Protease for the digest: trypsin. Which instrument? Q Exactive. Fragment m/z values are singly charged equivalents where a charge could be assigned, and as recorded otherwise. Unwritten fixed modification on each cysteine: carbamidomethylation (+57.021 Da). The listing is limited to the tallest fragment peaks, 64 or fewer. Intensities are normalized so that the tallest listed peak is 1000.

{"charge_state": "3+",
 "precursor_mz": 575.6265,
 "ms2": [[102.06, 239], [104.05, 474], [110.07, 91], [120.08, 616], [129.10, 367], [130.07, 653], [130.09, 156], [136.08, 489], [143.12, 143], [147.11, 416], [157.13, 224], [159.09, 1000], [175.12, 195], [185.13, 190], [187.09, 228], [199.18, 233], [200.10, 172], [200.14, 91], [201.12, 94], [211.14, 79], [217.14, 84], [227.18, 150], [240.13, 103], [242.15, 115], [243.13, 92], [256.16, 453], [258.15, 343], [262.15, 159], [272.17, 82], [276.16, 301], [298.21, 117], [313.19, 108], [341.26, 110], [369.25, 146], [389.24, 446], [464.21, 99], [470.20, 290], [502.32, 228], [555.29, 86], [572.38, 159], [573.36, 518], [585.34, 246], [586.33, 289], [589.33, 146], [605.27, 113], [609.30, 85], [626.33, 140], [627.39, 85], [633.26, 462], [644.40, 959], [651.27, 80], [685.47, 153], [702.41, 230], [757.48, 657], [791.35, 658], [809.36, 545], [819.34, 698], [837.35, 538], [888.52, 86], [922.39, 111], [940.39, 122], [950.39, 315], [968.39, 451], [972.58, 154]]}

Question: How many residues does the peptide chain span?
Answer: Length: 14 residues.

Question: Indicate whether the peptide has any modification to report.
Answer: None to report.

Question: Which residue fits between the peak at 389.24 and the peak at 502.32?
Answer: The spacing comes out at 113.08. That corresponds to leucine or isoleucine (L/I), residue mass 113.08.

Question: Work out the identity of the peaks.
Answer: 102.06: a1; 104.05: immonium M; 129.10: y1-H2O; 130.07: y2-NH3^2; 130.09: y1-NH3; 136.08: immonium Y; 147.11: y1; 157.13: internal-LA-CO; 159.09: immonium W; 185.13: internal-LA; 199.18: internal-LL-CO; 227.18: internal-LL; 243.13: internal-LE; 256.16: internal-LAA; 258.15: y2-H2O; 276.16: y2; 298.21: internal-ALL; 369.25: internal-LAAL; 389.24: y3; 470.20: b4-H2O; 502.32: y4; 573.36: y5; 633.26: b5-H2O; 644.40: y6; 651.27: b5; 757.48: y7; 809.36: a6; 819.34: b6-H2O; 837.35: b6; 888.52: y8; 950.39: b7-H2O; 968.39: b7

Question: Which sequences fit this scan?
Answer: ESDRYWMLAALLEK
Reliability: 99%